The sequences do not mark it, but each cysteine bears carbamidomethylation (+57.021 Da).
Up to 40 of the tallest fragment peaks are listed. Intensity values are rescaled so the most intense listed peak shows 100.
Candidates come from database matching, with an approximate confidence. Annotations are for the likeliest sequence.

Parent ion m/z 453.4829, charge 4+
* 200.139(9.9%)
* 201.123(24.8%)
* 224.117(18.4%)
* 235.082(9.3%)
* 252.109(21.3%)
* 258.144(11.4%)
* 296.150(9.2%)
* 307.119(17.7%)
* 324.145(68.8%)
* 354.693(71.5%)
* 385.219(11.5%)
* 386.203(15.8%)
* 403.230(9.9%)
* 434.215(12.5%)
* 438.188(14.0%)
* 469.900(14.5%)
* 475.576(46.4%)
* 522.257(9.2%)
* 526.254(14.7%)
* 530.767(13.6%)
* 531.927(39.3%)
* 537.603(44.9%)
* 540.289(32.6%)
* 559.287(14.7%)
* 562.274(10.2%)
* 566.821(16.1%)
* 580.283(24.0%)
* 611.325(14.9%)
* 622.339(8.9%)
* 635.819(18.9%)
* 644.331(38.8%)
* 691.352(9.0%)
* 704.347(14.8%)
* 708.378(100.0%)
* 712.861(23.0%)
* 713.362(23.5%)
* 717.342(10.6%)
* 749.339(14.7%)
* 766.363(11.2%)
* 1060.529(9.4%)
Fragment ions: 201.123 (b2), 252.109 (internal HN), 258.144 (y2-NH3), 296.150 (internal WH-CO), 324.145 (internal WH), 354.693 (y6++), 385.219 (y3-H2O), 386.203 (y3-NH3), 403.230 (y3), 434.215 (internal PAHQ), 438.188 (internal WHN), 475.576 (y12+++), 522.257 (y9-NH3++), 530.767 (y9++), 537.603 (y13+++), 540.289 (y4), 562.274 (internal PAHQQ), 611.325 (y5), 635.819 (y11-NH3++), 644.331 (y11++), 691.352 (y6-NH3), 704.347 (y12-NH3++), 708.378 (y6), 712.861 (y12++), 713.362 (y12++ isotope), 1060.529 (y9)
Peptide call: SLWHNLTNHPAHQQK, secure
Mods: none
Chemical formula: C80H119N27O22
Precursor error: +0.1 ppm
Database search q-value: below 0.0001
From protein: DnaJ homolog 1, mitochondrial (CTHT_0030270, G0S3Q7)
Location: 450-464
Organism: Chaetomium thermophilum
Residues whose order the peaks leave open: S1-L2, N5-L6, T7-H9, Q13-K15

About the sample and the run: Species of origin: Thermochaetoides thermophila. The sample: material: purified mitochondrial complex I. Proteins were digested with trypsin. Instrument: Orbitrap Fusion Lumos, HCD.